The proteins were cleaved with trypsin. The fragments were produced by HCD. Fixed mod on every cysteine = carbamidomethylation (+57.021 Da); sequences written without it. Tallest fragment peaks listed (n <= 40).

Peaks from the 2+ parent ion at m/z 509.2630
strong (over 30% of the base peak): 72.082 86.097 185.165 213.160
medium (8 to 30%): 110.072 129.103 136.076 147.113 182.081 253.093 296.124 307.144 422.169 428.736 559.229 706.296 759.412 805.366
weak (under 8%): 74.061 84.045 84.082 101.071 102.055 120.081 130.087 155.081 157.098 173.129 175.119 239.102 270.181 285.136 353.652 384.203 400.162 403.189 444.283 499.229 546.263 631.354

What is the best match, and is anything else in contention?
1. LVVFHDCK, probability 0.99

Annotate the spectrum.
72.082 [imm. V] | 84.082 [imm. K-NH3] | 86.097 [imm. L/I] | 110.072 [imm. H] | 120.081 [imm. F] | 129.103 [y1-H2O] | 130.087 [y1-NH3] | 147.113 [y1] | 185.165 [a2] | 213.160 [b2] | 253.093 [int HD] | 285.136 [int FH] | 307.144 [y2] | 353.652 [y5²⁺] | 384.203 [int VFH] | 400.162 [int FHD] | 403.189 [y6²⁺] | 422.169 [y3] | 499.229 [int VFHD] | 559.229 [y4] | 706.296 [y5] | 805.366 [y6]